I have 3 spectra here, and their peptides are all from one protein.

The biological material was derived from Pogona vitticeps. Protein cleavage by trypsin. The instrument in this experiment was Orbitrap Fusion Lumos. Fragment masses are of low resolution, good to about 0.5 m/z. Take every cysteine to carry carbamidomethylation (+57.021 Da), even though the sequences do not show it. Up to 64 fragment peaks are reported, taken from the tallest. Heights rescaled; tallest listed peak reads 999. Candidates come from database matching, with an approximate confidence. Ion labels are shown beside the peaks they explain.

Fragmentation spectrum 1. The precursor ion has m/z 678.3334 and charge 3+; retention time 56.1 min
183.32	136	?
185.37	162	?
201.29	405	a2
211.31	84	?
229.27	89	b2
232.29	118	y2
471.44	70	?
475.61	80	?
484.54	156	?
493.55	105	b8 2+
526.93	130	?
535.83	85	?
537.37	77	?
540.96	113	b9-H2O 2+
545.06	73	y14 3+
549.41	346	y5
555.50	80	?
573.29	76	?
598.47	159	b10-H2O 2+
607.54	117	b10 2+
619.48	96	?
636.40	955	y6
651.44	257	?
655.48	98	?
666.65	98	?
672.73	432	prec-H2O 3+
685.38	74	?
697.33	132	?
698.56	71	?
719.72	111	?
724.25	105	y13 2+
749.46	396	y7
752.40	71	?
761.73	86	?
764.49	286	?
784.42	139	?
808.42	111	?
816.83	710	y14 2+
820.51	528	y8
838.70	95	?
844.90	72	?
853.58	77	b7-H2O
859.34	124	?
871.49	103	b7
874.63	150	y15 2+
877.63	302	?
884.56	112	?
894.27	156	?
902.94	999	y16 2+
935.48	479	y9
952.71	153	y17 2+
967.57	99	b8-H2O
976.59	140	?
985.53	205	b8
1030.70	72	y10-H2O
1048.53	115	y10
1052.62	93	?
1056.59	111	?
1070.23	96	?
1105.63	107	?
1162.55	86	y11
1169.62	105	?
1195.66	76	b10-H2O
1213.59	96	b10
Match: EVGDWRKNIDALSGMEGR (secure, 99%)

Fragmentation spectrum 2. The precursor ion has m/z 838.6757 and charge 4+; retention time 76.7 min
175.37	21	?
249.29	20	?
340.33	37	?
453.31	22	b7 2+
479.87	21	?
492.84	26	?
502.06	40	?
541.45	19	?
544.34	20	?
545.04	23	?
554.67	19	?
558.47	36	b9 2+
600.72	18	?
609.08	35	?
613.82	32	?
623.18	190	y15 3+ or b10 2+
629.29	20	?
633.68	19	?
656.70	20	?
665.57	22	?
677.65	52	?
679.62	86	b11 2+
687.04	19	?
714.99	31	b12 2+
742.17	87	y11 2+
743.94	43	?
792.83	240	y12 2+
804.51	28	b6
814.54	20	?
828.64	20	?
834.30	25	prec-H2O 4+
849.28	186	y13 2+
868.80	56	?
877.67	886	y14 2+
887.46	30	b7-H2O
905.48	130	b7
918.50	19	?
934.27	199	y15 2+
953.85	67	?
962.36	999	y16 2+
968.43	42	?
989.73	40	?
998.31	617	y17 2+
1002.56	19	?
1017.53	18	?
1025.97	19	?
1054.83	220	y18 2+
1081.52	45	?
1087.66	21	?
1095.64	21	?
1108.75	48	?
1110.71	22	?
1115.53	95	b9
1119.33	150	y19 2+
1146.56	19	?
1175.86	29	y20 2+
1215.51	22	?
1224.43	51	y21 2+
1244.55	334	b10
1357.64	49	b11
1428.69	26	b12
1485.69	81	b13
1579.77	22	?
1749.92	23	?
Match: YLTEHCTPLELAGLGLTELQELCRELHR (secure, 99%)

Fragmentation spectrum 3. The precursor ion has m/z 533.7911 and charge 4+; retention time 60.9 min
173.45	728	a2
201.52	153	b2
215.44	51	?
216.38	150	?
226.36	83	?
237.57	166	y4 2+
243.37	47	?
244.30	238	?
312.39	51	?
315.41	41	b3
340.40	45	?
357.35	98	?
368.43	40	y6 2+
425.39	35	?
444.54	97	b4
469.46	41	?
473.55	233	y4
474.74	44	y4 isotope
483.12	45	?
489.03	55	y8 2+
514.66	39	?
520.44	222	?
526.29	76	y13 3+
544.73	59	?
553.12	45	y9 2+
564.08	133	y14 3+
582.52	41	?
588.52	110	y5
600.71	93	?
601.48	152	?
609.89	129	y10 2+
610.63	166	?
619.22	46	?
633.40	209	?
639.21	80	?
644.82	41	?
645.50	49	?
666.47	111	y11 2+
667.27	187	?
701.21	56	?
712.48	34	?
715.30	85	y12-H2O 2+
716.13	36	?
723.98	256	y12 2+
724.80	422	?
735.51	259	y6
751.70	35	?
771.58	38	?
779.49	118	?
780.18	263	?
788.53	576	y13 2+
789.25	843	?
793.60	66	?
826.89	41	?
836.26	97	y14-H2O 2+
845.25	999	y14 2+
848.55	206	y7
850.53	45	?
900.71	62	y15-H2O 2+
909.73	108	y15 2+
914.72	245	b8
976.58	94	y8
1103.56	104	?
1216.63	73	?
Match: SINEIEDLNQKIFDLRGK (secure, 99%)

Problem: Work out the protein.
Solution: Troponin I, cardiac muscle (TNNI3, A0ABM5EI20).

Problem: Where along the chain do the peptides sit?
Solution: YLTEHCTPLELAGLGLTELQELCRELHR (109-136), SINEIEDLNQKIFDLRGK (155-172), EVGDWRKNIDALSGMEGR (221-238).

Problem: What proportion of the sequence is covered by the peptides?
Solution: 26%, that is 64 of 250 residues.